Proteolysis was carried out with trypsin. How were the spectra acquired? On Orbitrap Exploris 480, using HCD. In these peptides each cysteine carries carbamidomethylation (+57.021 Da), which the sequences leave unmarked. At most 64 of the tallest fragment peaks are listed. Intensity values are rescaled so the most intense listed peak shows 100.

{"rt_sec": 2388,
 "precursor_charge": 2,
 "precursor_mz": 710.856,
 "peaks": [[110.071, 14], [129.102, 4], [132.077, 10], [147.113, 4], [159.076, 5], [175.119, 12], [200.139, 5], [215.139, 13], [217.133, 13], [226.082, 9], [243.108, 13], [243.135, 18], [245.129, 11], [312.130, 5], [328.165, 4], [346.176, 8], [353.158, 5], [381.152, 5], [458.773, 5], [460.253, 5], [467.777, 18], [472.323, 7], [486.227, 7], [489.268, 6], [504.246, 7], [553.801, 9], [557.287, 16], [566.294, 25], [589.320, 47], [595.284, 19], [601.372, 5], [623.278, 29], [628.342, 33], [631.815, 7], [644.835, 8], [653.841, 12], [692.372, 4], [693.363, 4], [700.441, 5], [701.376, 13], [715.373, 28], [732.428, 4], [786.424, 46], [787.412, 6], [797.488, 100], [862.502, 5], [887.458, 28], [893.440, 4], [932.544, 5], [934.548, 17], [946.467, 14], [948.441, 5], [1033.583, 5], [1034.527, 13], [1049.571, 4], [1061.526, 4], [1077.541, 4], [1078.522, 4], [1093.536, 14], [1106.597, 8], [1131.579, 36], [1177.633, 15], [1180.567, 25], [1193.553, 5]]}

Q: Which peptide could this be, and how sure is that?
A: SAMPFTASPAPSTR
Match probability: 0.90

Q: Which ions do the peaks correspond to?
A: y11 1131.579; y6 628.342; y9 887.458; y7 715.373; y11²⁺ 566.294; y11-H2O²⁺ 557.287; y10 1034.527; y1 175.119; y3-NH3 346.176; PFTAS internal 504.246; y12²⁺ 631.815; b2 159.076; y4 460.253
Probable second peptide in the scan: LEAGDHPVELLAR (2+), giving b2 243.135; y4 472.323; b6 623.278; y7 797.488; y8 934.548; b9 948.441; y9 1049.571; b10 1061.526; y10 1106.597; y11 1177.633